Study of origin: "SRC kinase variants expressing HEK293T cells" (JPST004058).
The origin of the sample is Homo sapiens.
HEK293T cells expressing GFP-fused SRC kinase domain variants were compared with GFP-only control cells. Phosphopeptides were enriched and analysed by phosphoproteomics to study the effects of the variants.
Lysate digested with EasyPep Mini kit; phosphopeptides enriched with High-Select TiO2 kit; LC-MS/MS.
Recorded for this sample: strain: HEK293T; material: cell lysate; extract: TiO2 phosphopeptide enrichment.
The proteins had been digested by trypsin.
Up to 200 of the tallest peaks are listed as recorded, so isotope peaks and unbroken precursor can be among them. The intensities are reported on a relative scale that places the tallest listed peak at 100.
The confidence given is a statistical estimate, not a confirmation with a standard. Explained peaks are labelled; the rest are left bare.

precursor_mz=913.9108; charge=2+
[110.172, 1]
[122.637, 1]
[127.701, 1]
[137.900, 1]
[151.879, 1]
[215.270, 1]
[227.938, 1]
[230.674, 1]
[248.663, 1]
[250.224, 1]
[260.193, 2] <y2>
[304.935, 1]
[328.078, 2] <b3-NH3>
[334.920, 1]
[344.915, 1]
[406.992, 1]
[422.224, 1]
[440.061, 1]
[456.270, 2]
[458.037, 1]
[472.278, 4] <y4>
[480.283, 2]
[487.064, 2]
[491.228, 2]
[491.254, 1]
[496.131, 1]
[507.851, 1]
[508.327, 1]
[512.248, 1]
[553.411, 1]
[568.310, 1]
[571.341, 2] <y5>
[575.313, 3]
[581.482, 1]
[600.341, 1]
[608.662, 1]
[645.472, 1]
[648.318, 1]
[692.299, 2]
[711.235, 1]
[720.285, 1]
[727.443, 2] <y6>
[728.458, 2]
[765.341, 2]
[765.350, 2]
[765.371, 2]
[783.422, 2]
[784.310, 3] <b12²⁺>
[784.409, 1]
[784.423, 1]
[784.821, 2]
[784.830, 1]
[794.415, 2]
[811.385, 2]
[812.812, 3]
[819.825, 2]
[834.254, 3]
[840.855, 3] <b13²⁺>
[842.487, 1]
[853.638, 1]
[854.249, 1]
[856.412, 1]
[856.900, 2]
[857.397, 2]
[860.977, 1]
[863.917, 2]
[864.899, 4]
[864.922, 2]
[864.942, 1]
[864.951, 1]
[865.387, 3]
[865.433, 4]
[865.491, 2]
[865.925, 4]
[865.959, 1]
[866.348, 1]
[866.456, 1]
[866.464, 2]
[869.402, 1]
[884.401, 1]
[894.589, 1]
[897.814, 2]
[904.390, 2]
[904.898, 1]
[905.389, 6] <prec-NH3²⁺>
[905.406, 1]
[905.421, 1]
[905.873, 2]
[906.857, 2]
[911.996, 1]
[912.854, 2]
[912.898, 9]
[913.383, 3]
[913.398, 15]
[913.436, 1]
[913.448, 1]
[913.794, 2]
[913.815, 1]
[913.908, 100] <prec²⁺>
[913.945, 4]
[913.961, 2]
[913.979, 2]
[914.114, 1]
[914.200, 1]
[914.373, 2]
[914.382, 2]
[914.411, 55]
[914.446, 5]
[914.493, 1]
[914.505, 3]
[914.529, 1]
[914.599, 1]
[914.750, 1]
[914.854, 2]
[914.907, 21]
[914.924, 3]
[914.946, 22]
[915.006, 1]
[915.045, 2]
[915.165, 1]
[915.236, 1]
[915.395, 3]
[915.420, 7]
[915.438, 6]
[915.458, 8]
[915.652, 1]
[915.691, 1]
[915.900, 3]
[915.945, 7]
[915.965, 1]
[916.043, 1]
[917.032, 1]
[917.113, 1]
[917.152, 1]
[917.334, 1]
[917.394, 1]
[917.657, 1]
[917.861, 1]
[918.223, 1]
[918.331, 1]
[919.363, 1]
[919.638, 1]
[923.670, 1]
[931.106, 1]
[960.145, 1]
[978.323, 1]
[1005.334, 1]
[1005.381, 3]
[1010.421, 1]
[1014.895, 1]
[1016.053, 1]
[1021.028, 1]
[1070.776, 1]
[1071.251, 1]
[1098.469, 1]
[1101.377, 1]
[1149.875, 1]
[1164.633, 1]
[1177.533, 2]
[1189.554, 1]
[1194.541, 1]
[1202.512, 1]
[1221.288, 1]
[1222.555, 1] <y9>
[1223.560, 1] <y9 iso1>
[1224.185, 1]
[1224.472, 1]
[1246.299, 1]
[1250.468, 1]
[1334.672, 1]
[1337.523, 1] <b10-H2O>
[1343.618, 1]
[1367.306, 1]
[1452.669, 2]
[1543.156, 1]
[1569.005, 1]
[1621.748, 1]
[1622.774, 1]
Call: DNDFIY(ph)HDRVPDLK (high, 99%)
Molecular formula: C78H116N21O28P; Theoretical neutral mass: 1825.8036 Da; Bond coverage: 6 of 13; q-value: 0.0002; Species: Homo sapiens; Observed mass: 1825.807 Da